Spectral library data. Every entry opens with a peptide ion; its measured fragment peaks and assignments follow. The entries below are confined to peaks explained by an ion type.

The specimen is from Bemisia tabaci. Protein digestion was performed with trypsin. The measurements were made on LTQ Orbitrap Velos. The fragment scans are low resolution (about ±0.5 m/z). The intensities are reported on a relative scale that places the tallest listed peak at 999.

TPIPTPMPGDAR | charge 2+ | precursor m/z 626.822
199.1 21 b2
246.2 187 y2
312.5 202 b3
372.4 40 y7(2+)
471.4 237 y9(2+)
492.2 25 b5-H2O
510.4 42 b5
515.3 66 y5
516.3 17 y5+i
527.9 385 y10(2+)
617.5 230 precursor-H2O(2+)
720.5 20 b7-H2O
738.4 34 b7
743.3 223 y7
744.3 75 y7+i
844.3 47 y8
845.4 17 y8+i
941.4 999 y9
942.3 416 y9+i
1007.3 284 b10
1008.3 129 b10+i
1054.4 44 y10
1055.5 16 y10+i
Estimated confidence: 0.99